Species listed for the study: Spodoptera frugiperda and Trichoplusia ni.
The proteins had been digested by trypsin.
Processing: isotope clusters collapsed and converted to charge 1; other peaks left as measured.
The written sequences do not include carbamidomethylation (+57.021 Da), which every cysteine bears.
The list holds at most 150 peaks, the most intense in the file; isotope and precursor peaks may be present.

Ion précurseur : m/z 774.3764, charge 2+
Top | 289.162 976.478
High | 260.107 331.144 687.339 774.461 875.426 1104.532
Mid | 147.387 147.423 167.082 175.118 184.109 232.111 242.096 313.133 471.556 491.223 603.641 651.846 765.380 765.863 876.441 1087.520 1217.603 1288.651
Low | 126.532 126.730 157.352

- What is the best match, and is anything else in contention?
  QMALQTSTPVSN[+0.9840]NR, 98%

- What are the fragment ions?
  175.12: y1 | 232.11: a2 | 242.10: b2-H2O | 260.11: b2 | 289.16: y2 | 313.13: b3-H2O | 331.14: b3 | 491.22: y4 | 687.34: y6 | 765.38: p-H2O²⁺ | 765.86: p-NH3²⁺ | 875.43: y8 | 976.48: y9 | 1087.52: y10-NH3 | 1104.53: y10 | 1217.60: y11 | 1288.65: y12

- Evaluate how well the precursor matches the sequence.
  With a calculated m/z of 774.3778, the error comes to -1.7 ppm.

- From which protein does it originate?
  Endoplasmic reticulum junction formation protein lunapark (LOC113504342, A0A7E5WNT7, Trichoplusia ni), residues 180 to 193.